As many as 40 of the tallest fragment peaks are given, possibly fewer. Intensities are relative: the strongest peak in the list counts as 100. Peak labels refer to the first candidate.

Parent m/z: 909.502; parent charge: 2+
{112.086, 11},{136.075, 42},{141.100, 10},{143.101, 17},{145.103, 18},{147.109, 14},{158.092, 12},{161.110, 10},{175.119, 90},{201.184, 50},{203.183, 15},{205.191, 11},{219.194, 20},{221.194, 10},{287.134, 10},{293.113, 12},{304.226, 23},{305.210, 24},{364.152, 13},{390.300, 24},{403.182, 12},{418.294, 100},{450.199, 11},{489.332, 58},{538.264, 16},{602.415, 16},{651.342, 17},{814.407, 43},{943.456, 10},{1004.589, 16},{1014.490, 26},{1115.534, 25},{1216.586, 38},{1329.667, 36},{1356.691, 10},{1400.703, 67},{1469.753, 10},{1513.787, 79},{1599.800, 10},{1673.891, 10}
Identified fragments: 175.119 -> y1+ +R, 538.264 -> y4+ +AYE, 651.342 -> y5+ +L, 814.407 -> y6+ +Y, 943.456 -> y7+ +E, 1014.490 -> y8+ +A, 1115.534 -> y9+ +T, 1216.586 -> y10+ +T, 1329.667 -> y11+ +L, 1400.703 -> y12+ +A, 418.294 -> b1+ +(itraq8)-L, 489.332 -> b2+ +A, 602.415 -> b3+ +L, 1004.589 -> b7+, 158.092 -> y1-NH3+, 287.134 -> y2-NH3+, 450.199 -> y3-NH3+, 390.300 -> a1+, 293.113 -> int EY, 364.152 -> int AEY, 403.182 -> int TTAE, 112.086 -> imm R-NH3, 136.075 -> imm Y, 305.210 -> intact tag
ID: (itraq8)-LALTTAEYLAYER, probability 99%
Modified residues: an iTRAQ 8-plex tag on the N-terminus
Theoretical neutral mass: 1816.9878 Da
Cleavages seen: 10 of 12
Protein: Vacuolar proton pump subunit B (PHATRDRAFT_24978, B7FQQ8)
Neutral mass: 1816.989 Da

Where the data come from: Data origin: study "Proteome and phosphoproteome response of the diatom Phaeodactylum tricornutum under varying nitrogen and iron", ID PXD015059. The origin of the sample is Phaeodactylum tricornutum. The sample: material: cells. Protease for the digest: trypsin. For these measurements the instrument was LTQ Orbitrap Velos.